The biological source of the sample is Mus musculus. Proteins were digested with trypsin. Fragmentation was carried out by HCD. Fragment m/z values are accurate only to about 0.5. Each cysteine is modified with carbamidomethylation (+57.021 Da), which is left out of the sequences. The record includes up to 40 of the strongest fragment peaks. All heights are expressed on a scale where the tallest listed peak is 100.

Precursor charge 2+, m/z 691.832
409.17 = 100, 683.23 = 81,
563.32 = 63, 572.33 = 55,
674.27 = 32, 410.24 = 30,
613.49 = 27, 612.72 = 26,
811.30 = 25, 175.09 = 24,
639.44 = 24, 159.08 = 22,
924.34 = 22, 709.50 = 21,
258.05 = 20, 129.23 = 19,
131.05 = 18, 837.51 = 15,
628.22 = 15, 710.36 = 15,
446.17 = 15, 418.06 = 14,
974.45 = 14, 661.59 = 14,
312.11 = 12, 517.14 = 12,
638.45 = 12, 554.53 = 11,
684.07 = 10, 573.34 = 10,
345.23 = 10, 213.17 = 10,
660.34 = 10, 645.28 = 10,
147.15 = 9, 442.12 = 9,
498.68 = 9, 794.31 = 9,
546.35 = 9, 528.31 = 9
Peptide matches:
* SAVSNSQHYPHR (0.99)
Chemical formula: C58H87N21O19
Bond coverage: 10 of 11
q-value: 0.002
Taxon: Mus musculus
Neutral mass: 1381.649 Da
Peptide ends: one end was not made by the enzyme
Order not shown by the fragments: S1-A2
Annotation: 175.09 -> y1; 312.11 -> y2; 409.17 -> y3; 572.33 -> y4; 837.51 -> y6; 924.34 -> y7; 563.32 -> y9²⁺; 612.72 -> y10²⁺; 159.08 -> b2; 258.05 -> b3; 345.23 -> b4; 546.35 -> b6; 674.27 -> b7; 811.30 -> b8; 974.45 -> b9; 442.12 -> b5-NH3; 528.31 -> b6-H2O; 794.31 -> b8-NH3; 131.05 -> a2; 683.23 -> prec-H2O²⁺; 410.24 -> y3+i; 573.34 -> y4+i